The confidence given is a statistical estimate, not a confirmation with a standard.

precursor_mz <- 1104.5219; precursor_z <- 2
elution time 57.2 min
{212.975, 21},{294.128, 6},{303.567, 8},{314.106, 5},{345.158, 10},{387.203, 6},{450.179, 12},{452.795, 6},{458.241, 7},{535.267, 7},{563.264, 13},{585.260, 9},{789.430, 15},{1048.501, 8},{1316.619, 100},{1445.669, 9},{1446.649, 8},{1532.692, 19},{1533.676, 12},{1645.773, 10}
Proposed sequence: IGC[Propionamide]FALSEPGNGSDAGAAATTAR (0.90)
PTMs: propionamide on C3
Formula: C91H146N28O34S
Monoisotopic mass: 2207.0277 Da
Precursor mass error: +0.7 ppm
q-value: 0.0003
Protein match: Short-chain specific acyl-CoA dehydrogenase, mitochondrial (ACADS, Q3ZBF6)
Location: 149-171
Explained peaks:
345.158  b3+
450.179  internal GC[Propionamide]FA
535.267  a5+
563.264  b5+
1048.501  y12+
1316.619  y15+
1445.669  y16+
1532.692  y17+
1645.773  y18+

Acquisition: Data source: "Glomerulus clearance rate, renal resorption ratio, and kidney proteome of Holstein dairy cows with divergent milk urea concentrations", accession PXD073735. organism=Bos taurus. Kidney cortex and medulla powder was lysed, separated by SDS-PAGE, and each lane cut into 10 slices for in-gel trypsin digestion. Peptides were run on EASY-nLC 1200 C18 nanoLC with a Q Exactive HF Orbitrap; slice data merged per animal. Recorded for this sample: strain: German Holstein; material: kidney cortex and medulla; medium: total mixed ration, 15% crude protein. Proteins were cut into peptides with trypsin. The experiment used Q Exactive HF as its mass spectrometer.